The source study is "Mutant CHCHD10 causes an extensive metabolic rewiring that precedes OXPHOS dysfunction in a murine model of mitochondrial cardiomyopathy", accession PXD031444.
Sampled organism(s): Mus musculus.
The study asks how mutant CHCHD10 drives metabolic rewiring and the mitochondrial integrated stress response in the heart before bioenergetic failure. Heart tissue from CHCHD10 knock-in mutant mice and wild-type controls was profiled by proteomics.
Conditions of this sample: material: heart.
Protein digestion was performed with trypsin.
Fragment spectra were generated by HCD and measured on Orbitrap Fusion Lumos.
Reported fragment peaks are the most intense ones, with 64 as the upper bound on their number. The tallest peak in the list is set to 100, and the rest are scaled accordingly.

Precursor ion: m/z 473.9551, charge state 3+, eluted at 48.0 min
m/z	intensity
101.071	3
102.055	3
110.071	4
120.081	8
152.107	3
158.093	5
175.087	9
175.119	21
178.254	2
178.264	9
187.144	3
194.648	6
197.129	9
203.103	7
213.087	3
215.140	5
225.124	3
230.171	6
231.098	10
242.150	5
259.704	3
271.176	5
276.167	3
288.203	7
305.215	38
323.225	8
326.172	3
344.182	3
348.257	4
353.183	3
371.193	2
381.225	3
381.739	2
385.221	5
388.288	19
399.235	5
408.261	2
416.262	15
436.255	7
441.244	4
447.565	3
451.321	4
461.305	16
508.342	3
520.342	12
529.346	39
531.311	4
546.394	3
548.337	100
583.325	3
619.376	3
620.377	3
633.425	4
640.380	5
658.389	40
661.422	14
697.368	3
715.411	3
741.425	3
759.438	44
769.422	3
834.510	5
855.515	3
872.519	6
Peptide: DK[+304.2071]LTELQLR - 0.99
Mods: a TMTpro tag on K2
Chemical formula: C56[13C]7H111N15[15N]2O19
Mass error: +1.2 ppm
Matched intensity: 73%
Protein: Transmembrane emp24 domain-containing protein 4 (Tmed4, Q8R1V4)
Location: 151-159
Protein's organism: Mus musculus
Observed mass: 1418.843 Da
Peaks accounted for: b2 at 548.337, y6 at 759.438, y5 at 658.389, y4 at 529.346, intact tag at 305.215, y1 at 175.119, y3 at 416.262, b3 at 661.422, a2 at 520.342, int. TE at 231.098, int. LT-H2O at 197.129, int. TE-CO at 203.103, y2 at 288.203, y7 at 872.519, int. LQ at 242.150, y3-NH3 at 399.235, int. LT at 215.140, y5-H2O at 640.380, y2-NH3 at 271.176, y1-NH3 at 158.093, b2-NH3 at 531.311, a3 at 633.425, int. LT-CO at 187.144, int. ELQ-H2O at 353.183, int. LTE at 344.182, Q immonium at 101.071, int. TE-H2O at 213.087, E immonium at 102.055, y6-H2O at 741.425, int. LTE-H2O at 326.172, int. K[+304.2071]L at 546.394, int. ELQ at 371.193, b4^2 at 381.739